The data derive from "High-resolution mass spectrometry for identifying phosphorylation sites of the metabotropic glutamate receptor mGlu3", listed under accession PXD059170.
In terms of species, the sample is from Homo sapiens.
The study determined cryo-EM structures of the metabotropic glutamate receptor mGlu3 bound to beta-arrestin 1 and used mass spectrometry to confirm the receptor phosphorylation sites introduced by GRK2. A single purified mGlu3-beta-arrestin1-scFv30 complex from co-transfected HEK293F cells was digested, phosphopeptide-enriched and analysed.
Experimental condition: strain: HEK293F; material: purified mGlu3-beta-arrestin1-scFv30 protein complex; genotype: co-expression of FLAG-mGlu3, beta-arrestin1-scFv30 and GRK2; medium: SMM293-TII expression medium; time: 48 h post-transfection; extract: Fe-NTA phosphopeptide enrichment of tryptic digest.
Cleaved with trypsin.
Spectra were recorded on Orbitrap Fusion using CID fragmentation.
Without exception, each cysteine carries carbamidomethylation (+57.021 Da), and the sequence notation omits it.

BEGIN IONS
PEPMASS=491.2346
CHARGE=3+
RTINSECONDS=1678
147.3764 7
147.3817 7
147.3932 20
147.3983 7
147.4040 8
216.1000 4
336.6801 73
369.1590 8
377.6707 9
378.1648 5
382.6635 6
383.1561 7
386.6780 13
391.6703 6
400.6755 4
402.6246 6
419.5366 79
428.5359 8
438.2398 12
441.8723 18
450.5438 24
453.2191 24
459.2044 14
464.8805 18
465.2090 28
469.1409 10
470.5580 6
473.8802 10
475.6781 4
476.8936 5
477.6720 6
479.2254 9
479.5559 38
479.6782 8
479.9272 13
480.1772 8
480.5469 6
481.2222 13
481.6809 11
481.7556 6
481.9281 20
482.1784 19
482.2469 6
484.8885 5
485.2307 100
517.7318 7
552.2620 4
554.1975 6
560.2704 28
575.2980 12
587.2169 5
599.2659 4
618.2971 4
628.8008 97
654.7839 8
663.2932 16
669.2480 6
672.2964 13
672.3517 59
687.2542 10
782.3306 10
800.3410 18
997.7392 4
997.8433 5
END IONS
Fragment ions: 438.24 y3+ +YQK, 575.30 y4+ +H, 672.35 y5+ +P, 336.68 y5++, 560.27 y9++, 628.80 y10++ +H, 419.54 y10+++, 453.22 y11+++ +T, 216.10 b2+ +NT, 687.25 b6+, 800.34 b7+ +L, 400.68 b7++, 517.73 b9++ +PH, 599.27 b10++ +Y, 663.29 b11++ +Q, 669.25 b6-H2O+, 782.33 b7-H2O+, 391.67 b7-H2O++, 654.78 b11-NH3++, 485.23 precursor-H2O+++
Possible sequences:
1) NTHCSSLPHYQK (confidence 99%)
Mods: only the fixed ones
Error: +9.9 ppm
Intensity explained: 56%
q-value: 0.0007
Source protein: Matrin-3 (MATR3, P43243)
Residues: 818-829
Stretches of unproven order: C4-S6